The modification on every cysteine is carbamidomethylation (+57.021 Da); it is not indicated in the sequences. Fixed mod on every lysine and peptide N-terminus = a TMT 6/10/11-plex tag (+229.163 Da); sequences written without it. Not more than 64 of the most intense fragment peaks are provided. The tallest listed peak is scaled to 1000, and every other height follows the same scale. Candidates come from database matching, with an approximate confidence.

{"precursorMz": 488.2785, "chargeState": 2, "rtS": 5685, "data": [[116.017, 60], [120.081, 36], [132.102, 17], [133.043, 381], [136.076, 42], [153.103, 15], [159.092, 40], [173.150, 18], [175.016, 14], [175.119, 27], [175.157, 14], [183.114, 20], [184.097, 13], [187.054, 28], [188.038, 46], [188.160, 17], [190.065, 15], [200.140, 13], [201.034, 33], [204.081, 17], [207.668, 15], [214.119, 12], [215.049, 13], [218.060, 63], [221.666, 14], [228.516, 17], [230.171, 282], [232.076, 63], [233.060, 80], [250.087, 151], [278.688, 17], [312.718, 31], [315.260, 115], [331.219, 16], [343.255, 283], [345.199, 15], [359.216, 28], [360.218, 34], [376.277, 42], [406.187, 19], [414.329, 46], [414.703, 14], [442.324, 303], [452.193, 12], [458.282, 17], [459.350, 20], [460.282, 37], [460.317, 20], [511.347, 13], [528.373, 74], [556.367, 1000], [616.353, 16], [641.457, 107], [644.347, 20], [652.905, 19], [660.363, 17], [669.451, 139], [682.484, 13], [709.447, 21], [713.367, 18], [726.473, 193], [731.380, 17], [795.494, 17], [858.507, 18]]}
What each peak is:
  556.367 b3
  133.043 immonium C(cam)
  442.324 b2
  343.255 b1
  230.171 whole tag
  726.473 b5
  250.087 y2
  669.451 b4
  315.260 a1
  641.457 a4
  528.373 a3
  232.076 y2-H2O
  218.060 int(GC)
  414.329 a2
  709.447 b5-NH3
  190.065 int(GC-CO)
  214.119 int(VN)
Best candidate: LVNLGCA - good, 90%
Mods: only the fixed ones; Calculated mass: 974.5422 Da; Mass error: +0.3 ppm; Bond coverage: 5 of 6; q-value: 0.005; Neutral mass: 974.542 Da; Cleavage: one end was not made by the enzyme; Order taken from the database: C6-A7

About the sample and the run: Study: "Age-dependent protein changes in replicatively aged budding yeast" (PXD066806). This one is from Saccharomyces cerevisiae. Nuclei isolated with a kit, bead-beaten in urea buffer, reduced, alkylated, methanol/chloroform precipitated, trypsin digested, C18 desalted, TMT labelled and pooled; nano C18 LC, 2 h gradient, Q Exactive HF-X, HCD MS2. The sample: strain: BY4743 (diploid); material: isolated nuclei. Proteolysis: trypsin.